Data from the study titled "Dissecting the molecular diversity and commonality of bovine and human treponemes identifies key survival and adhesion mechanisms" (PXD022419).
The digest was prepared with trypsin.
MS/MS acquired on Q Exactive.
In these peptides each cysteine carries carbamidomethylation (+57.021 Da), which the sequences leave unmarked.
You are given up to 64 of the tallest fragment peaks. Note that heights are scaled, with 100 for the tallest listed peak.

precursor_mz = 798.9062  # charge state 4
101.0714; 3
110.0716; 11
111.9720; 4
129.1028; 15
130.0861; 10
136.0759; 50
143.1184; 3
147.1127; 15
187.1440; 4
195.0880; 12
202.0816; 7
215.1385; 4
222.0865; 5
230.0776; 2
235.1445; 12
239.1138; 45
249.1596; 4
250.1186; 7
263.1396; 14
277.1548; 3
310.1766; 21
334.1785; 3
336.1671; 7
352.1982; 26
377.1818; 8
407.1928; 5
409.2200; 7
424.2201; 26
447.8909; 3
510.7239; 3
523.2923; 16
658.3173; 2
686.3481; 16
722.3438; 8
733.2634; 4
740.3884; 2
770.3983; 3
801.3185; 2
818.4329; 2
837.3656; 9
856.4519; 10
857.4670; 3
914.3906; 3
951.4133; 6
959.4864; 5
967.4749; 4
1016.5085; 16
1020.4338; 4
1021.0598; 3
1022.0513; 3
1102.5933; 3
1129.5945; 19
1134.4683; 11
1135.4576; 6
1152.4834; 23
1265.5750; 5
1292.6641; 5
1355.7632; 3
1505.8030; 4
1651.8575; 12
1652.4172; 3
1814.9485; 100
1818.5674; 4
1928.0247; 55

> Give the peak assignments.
{"y15": 1814.9485, "y16": 1928.0247, "Imm-Y": 136.0759, "b2": 239.1138, "y3": 424.2201, "b3": 352.1982, "b11": 1152.4834, "y2": 310.1766, "y5": 686.3481, "y4": 523.2923, "y1-18": 129.1028, "y1": 147.1127, "internal-YV": 263.1396, "y14": 1651.8575, "internal-YV-28": 235.1445, "Imm-H": 110.0716, "b11-18": 1134.4683, "y7": 856.4519, "y1-17": 130.0861, "b8": 837.3656, "internal-YVN": 377.1818, "b7": 722.3438, "internal-NS": 202.0816, "b4": 409.2200, "b11-17": 1135.4576, "b9": 951.4133, "y3-17": 407.1928, "b12": 1265.5750, "internal-IY-28": 249.1596, "b10-18": 1020.4338, "y8-17": 967.4749, "Imm-Q": 101.0714, "internal-GIY": 334.1785, "internal-IY": 277.1548, "b10-18^2+": 510.7239, "y17^2+": 1021.0598, "internal-DN": 230.0776}

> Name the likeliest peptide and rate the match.
  THIGPTDDNSNLIYLRPETAQGIYVNYK 99%